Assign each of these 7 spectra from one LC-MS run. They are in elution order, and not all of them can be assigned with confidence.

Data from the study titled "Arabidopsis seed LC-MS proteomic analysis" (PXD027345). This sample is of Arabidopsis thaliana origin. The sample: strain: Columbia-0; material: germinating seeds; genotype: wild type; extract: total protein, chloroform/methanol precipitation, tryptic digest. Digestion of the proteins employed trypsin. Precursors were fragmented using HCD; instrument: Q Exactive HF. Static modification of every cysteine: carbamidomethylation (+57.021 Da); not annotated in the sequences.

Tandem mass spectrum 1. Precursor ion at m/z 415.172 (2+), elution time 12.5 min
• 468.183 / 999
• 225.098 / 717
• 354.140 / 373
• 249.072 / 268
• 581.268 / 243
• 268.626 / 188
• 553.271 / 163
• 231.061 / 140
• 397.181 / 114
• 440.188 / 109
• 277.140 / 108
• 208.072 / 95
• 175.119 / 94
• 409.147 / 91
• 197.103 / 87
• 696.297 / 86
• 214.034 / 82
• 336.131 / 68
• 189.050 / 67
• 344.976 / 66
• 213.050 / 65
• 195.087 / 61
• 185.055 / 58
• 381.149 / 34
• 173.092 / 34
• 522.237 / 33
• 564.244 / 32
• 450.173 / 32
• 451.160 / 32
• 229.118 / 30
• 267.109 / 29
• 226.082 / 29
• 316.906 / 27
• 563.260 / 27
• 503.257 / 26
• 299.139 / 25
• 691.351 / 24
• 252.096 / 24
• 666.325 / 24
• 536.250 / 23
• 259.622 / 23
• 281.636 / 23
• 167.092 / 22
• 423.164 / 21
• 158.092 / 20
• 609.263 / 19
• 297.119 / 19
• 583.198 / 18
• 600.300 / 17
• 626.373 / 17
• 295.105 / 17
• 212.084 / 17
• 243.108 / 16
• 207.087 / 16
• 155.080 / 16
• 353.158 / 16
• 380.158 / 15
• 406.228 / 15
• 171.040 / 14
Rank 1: unknown
Neutral mass: 828.329 Da

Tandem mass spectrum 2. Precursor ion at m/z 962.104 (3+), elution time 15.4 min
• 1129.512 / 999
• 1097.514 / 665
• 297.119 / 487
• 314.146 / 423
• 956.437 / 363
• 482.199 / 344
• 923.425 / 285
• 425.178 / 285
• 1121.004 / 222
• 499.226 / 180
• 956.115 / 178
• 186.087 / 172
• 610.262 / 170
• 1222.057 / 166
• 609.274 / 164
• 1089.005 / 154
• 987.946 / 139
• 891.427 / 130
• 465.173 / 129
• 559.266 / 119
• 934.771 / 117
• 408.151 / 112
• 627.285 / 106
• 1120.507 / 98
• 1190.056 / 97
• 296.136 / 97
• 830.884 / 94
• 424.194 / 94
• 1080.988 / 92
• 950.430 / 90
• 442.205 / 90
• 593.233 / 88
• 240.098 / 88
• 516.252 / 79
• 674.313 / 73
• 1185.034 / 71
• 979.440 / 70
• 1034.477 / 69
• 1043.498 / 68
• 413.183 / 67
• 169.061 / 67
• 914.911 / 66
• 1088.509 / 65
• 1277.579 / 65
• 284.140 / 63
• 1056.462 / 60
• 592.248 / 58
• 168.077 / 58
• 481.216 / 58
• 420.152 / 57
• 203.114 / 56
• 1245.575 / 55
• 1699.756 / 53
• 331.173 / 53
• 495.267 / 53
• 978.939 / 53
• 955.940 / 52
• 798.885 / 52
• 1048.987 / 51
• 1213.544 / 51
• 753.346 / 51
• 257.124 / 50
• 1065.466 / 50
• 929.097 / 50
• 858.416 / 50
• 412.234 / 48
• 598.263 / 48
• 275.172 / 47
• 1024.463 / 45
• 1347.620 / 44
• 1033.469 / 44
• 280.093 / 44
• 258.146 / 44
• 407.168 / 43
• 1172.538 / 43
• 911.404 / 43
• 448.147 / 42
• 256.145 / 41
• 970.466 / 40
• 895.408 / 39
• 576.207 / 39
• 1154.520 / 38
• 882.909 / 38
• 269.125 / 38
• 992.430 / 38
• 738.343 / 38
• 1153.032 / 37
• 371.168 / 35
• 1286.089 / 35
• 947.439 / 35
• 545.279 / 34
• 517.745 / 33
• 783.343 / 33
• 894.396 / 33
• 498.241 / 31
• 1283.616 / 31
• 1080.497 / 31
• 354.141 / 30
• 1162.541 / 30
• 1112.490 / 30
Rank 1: QGQQGQPWEGQGQQGQQGFRDM[Oxidation]HQK - 0.99
Elemental formula: C119H178N42O41S; Neutral mass: 2883.290 Da
Assignments:
* 275.172 = y2
* 412.234 = y3
* 559.266 = y4
* 1034.477 = y8
* 517.745 = y8^2
* 1162.541 = y9
* 1347.620 = y11
* 674.313 = y11^2
* 738.343 = y12^2
* 830.884 = y14^2
* 923.425 = y16^2
* 987.946 = y17^2
* 1080.988 = y18^2
* 1129.512 = y19^2
* 1222.057 = y21^2
* 1286.089 = y22^2
* 186.087 = b2
* 314.146 = b3
* 442.205 = b4
* 499.226 = b5
* 627.285 = b6
* 258.146 = y2-NH3
* 495.267 = y4-CH4SO
* 798.885 = y14-CH4SO^2
* 891.427 = y16-CH4SO^2
* 914.911 = y16-NH3^2
* 955.940 = y17-CH4SO^2
* 978.939 = y17-H2O^2
* 979.440 = y17-NH3^2
* 1048.987 = y18-CH4SO^2
* 1097.514 = y19-CH4SO^2
* 1120.507 = y19-H2O^2
* 1121.004 = y19-NH3^2
* 1185.034 = y20-NH3^2
* 1190.056 = y21-CH4SO^2
* 1213.544 = y21-NH3^2
* 1277.579 = y22-NH3^2
* 168.077 = b2-H2O
* 169.061 = b2-NH3
* 296.136 = b3-H2O
* 297.119 = b3-NH3
* 424.194 = b4-H2O
* 425.178 = b4-NH3
* 481.216 = b5-H2O
* 482.199 = b5-NH3
* 609.274 = b6-H2O
* 610.262 = b6-NH3
* 1154.520 = b21-H2O^2
* 256.145 = internal-PW-CO
* 257.124 = internal-QQ
* 284.140 = internal-PW
* 371.168 = internal-GQQG
* 413.183 = internal-PWE
* 598.263 = internal-PWEGQ

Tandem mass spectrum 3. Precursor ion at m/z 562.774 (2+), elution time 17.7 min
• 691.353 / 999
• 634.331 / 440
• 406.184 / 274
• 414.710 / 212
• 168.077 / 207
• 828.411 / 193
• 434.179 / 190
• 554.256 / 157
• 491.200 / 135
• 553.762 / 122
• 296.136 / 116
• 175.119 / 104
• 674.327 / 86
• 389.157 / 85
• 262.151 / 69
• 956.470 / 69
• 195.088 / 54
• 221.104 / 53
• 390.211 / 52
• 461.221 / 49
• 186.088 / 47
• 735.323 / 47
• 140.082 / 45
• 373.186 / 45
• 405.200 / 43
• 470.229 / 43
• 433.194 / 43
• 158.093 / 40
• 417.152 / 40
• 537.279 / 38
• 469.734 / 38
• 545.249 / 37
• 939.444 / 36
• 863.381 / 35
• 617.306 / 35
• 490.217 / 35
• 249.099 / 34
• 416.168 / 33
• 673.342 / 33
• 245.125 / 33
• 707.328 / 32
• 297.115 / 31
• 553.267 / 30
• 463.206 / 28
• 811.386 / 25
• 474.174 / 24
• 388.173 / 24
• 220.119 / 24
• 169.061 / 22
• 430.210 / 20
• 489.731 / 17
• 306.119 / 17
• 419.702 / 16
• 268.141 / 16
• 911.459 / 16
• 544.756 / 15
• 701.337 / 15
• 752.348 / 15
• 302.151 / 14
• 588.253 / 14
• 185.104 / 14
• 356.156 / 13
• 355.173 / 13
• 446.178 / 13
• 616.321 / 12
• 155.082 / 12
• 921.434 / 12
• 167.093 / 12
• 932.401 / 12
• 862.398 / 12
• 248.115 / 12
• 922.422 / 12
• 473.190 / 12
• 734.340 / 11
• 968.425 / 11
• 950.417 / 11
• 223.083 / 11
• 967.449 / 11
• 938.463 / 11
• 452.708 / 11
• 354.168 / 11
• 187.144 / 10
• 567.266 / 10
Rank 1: unknown
Neutral mass: 1123.533 Da

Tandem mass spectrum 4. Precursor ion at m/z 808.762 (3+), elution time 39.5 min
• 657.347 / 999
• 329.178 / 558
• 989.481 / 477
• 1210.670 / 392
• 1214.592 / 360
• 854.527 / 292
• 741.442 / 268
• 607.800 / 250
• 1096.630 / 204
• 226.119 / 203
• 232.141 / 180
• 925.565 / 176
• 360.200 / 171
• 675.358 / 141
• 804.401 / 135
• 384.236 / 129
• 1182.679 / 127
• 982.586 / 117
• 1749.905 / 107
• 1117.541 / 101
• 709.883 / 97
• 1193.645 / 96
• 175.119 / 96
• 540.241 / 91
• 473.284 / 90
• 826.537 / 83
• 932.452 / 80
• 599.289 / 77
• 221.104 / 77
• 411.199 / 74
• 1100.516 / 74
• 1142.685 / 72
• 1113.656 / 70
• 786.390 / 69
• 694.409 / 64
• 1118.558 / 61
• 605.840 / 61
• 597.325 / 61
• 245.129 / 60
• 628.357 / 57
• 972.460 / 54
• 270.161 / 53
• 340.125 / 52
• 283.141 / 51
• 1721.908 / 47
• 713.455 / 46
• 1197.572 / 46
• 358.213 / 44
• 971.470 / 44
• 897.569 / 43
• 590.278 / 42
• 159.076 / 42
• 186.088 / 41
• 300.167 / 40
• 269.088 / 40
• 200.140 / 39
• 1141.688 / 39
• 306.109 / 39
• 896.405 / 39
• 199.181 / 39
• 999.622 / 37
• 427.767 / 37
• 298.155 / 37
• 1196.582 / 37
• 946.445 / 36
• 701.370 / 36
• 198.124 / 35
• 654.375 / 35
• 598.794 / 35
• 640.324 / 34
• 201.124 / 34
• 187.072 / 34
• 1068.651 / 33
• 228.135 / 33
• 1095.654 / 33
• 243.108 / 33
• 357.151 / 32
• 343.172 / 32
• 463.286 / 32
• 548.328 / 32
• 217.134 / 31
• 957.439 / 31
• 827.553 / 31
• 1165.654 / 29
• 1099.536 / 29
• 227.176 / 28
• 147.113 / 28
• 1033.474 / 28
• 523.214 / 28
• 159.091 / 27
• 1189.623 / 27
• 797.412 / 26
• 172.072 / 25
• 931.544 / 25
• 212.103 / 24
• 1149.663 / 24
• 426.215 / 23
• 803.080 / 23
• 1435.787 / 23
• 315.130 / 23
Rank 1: unassigned
Neutral mass: 2423.264 Da

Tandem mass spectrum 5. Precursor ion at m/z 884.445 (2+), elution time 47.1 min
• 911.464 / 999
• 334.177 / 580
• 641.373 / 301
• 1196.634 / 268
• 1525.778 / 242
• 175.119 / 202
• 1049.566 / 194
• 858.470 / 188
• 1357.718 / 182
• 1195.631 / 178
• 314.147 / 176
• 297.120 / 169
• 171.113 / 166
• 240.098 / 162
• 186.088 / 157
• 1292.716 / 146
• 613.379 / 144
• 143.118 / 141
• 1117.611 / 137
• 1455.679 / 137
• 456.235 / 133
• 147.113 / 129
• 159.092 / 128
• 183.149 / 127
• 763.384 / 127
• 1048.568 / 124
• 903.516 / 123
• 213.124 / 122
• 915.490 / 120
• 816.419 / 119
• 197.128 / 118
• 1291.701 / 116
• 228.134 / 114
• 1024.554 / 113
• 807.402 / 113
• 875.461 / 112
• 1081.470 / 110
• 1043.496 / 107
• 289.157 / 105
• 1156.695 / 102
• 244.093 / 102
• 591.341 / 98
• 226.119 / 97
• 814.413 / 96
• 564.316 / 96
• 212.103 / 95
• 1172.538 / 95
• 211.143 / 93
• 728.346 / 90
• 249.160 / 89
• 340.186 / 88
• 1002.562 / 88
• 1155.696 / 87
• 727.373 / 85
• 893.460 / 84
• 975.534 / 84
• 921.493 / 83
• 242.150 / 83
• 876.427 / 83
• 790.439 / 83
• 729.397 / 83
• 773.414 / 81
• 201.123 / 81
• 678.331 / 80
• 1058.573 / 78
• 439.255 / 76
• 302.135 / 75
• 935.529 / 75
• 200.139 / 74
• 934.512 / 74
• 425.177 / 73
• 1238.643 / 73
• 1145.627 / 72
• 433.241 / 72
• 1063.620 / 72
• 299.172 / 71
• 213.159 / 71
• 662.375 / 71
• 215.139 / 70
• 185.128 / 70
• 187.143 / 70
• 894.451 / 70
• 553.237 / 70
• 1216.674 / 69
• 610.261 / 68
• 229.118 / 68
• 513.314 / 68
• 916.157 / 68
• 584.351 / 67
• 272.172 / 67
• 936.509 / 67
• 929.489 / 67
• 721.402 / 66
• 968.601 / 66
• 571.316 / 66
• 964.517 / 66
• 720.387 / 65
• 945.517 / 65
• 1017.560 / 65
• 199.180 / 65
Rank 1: unidentified
Neutral mass: 1766.875 Da

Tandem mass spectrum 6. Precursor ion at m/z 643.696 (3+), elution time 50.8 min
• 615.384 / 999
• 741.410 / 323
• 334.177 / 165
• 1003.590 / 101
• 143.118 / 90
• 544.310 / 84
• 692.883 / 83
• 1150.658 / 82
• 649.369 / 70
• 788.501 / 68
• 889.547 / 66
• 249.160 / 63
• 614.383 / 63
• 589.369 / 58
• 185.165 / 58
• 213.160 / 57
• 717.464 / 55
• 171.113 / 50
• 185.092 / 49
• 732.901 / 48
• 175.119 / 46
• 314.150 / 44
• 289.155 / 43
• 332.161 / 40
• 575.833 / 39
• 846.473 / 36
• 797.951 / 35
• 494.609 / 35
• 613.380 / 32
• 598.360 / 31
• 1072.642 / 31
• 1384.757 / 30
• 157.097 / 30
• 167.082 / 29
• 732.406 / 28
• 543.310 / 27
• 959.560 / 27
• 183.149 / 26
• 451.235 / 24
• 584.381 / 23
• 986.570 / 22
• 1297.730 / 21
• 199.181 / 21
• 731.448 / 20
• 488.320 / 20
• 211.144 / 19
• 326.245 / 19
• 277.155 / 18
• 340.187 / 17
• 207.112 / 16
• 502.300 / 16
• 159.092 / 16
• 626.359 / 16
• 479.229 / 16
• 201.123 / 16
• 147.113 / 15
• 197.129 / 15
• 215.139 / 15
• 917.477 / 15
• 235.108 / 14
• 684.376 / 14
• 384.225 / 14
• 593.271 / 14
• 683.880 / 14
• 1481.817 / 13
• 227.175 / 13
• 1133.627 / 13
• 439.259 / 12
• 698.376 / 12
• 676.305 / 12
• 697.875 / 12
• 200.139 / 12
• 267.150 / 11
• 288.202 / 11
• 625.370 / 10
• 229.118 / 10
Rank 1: not identified
Neutral mass: 1928.066 Da

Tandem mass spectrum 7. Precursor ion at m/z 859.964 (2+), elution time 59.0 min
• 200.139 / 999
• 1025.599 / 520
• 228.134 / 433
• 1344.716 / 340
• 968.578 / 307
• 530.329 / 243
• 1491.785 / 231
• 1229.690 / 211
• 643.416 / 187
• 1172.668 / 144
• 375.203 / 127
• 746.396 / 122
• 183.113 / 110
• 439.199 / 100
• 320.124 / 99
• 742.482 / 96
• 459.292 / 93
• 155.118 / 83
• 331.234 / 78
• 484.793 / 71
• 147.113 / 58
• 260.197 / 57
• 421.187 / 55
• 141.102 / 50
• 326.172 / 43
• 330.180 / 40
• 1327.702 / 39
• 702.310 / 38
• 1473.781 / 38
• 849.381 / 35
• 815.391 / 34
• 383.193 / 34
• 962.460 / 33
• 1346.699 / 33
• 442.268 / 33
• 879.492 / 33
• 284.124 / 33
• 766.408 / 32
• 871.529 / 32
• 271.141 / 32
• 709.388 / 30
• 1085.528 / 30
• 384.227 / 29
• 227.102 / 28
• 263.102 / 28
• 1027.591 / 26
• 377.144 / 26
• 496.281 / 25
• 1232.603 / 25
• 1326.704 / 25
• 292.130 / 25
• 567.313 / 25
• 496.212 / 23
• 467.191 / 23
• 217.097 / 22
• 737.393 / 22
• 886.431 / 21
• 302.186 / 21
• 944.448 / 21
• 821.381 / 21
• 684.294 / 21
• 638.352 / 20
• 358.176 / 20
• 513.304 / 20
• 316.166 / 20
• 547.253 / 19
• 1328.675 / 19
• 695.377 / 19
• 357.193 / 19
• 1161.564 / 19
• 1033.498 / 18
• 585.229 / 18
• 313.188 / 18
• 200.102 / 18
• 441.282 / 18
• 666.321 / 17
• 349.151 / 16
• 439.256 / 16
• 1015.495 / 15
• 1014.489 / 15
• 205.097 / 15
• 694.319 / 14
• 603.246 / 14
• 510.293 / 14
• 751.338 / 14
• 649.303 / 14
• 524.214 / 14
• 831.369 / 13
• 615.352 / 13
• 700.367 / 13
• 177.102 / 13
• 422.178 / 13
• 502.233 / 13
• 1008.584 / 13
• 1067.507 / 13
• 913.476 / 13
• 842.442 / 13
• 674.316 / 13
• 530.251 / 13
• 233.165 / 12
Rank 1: NIFNGFGPEVIAQALK isolated at M+1 - 0.90
Elemental formula: C80H124N20O22; Neutral mass: 1717.913 Da (M+1 peak)
Assignments:
* 147.113 = y1
* 260.197 = y2
* 331.234 = y3
* 459.292 = y4
* 530.329 = y5
* 643.416 = y6
* 742.482 = y7
* 871.529 = y8
* 968.578 = y9
* 484.793 = y9^2
* 1025.599 = y10
* 513.304 = y10^2
* 1172.668 = y11
* 1229.690 = y12
* 615.352 = y12^2
* 228.134 = b2
* 375.203 = b3
* 441.282 = y4-H2O
* 442.268 = y4-NH3
* 1326.704 = y13-NH3
* 1473.781 = y14-NH3
* 737.393 = y14-NH3^2
* 357.193 = b3-H2O
* 358.176 = b3-NH3
* 200.139 = a2
* 177.102 = internal-GF-CO
* 200.102 = internal-AQ
* 205.097 = internal-GF
* 227.102 = internal-PE
* 271.141 = internal-AQA
* 284.124 = internal-GPE
* 313.188 = internal-IAQ
* 326.172 = internal-PEV
* 383.193 = internal-GPEV
* 384.227 = internal-IAQA
* 439.256 = internal-PEVI
* 510.293 = internal-PEVIA
* 638.352 = internal-PEVIAQ
* 1327.702 = y13-NH3 13C